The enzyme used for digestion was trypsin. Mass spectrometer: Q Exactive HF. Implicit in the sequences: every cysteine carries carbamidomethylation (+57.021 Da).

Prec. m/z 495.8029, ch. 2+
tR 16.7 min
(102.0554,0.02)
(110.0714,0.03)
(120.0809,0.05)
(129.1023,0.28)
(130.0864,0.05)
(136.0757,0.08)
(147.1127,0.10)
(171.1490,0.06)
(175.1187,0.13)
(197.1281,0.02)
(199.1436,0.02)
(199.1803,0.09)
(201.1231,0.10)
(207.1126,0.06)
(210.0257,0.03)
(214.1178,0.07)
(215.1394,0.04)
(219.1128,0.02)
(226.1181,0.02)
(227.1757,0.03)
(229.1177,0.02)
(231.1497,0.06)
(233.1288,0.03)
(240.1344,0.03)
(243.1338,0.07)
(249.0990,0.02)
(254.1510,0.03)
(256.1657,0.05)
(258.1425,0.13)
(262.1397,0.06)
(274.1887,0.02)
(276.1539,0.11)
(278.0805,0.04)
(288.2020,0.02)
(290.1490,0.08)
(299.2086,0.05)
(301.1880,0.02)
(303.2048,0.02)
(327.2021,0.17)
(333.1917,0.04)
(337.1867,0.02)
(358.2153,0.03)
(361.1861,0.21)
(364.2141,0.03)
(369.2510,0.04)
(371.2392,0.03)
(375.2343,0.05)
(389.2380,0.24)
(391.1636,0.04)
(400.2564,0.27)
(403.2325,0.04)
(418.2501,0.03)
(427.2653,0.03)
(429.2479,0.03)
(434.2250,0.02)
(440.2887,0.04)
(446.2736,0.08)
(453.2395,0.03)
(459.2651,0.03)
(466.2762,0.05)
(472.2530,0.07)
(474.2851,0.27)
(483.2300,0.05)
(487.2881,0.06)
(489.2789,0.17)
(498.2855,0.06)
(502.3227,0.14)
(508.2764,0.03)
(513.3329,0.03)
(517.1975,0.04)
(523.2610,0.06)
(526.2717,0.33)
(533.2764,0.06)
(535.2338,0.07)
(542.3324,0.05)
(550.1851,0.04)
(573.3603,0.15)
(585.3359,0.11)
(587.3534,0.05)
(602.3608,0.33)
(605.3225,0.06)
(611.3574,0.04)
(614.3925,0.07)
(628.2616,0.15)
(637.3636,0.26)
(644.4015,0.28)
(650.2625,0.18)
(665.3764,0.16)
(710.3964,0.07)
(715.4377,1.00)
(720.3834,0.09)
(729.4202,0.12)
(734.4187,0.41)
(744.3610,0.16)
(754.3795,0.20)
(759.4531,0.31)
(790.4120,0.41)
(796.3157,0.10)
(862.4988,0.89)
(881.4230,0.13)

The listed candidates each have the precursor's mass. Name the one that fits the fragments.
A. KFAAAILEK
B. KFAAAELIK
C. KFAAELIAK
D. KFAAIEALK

A, that is, KFAAAILEK. b and y ions with a match: 12 for A, 9 for B, 7 for C and 7 for D.

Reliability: 99%
Peak identities: 102.06 [E immonium] | 120.08 [F immonium] | 129.10 [y1-H2O] | 130.09 [y1-NH3] | 147.11 [y1] | 214.12 [int(AAA)] | 256.17 [int(AAI)] | 258.14 [y2-H2O] | 276.15 [y2] | 290.15 [int(FAA)] | 327.20 [int(AAAI)] | 358.22 [y7²⁺] | 361.19 [int(FAAA)] | 369.25 [int(AAIL)] | 389.24 [y3] | 418.25 [b4] | 472.25 [b5-NH3] | 487.29 [prec-NH3²⁺] | 489.28 [b5] | 502.32 [y4] | 573.36 [y5] | 585.34 [b6-NH3] | 602.36 [b6] | 644.40 [y6] | 715.44 [b7] | 862.50 [y8]